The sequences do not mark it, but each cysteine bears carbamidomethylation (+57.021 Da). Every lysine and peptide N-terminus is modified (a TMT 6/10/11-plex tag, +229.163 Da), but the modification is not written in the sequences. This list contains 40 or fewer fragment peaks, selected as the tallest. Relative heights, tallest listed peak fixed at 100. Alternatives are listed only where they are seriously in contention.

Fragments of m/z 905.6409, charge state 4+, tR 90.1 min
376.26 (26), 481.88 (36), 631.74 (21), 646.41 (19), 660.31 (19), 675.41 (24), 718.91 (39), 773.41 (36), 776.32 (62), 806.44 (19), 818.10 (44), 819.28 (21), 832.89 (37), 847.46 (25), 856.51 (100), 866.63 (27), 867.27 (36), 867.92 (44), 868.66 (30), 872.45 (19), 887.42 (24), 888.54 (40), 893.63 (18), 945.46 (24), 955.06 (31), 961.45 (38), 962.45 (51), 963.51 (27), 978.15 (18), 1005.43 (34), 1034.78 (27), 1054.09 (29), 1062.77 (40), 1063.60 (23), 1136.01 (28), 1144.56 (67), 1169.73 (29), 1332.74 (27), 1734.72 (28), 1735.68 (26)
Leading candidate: PVFSIGDEEEYDTDEIDSSS[Phospho]MSDDDRK (uncertain) or PVFSIGDEEEYDTDEIDSSSMS[Phospho]DDDRK (uncertain) or PVFSIGDEEEYDTDEIDSS[Phospho]SMSDDDRK (outside chance)
Same sequence; the site is what is uncertain.
Protein's organism: Homo sapiens
What each peak is for the leading candidate:
| m/z | ion |
|---|---|
| 376.26 | y1 |
| 631.74 | y8 2+ |
| 675.41 | y9 2+ |
| 718.91 | y10 2+ |
| 776.32 | y11 2+ |
| 832.89 | y12 2+ |
| 955.06 | y14 2+ |
| 1005.43 | y15 2+ |
| 1062.77 | y16 2+ |
| 1144.56 | y17 2+ |
| 806.44 | y18 3+ |
| 660.31 | b4 |
| 773.41 | b5 |
| 945.46 | b7 |
| 1332.74 | b10 |
| 856.51 | b13 2+ |
| 1034.78 | b16 2+ |
| 888.54 | y13-H2O 2+ |
| 1054.09 | y16-H2O 2+ |
| 847.46 | b13-H2O 2+ |

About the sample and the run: Sample from Homo sapiens. The sample: strain: HEK293T; material: cells; extract: phosphopeptide enrichment (Fe-NTA); fraction: 4. Digestion of the proteins employed trypsin. Run on Orbitrap Fusion Lumos, fragmented with CID. Fragments were measured at unit resolution, so match them within 0.5 m/z.